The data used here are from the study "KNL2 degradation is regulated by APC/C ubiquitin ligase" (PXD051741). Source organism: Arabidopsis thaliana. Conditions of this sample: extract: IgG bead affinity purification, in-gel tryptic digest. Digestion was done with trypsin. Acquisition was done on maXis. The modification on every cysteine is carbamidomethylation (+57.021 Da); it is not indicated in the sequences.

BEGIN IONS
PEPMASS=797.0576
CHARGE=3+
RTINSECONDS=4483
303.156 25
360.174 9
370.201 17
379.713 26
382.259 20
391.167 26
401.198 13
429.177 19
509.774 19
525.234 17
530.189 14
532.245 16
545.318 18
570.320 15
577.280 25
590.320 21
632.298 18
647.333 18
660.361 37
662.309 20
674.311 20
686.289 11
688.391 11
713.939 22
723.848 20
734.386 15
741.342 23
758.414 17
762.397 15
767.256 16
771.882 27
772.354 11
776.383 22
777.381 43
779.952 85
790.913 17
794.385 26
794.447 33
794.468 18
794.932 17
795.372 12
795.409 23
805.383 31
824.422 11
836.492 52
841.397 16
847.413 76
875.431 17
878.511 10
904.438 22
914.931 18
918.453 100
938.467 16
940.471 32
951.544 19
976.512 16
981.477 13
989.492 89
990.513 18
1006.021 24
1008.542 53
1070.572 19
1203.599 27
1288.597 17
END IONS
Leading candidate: IANENVEGLMTDIAAAEEEITR - 90%
Modifications: none
Calculated mass: 2388.1479 Da
Share of listed intensity explained: 23%
Order taken from the database: I1-E4, N5-L9, M10-I13, E18-R22
Explained peaks:
- 525.234: b5-NH3
- 647.333: y5
- 776.383: y6
- 847.413: y7
- 918.453: y8
- 940.471: b9
- 981.477: y18 2+
- 989.492: y9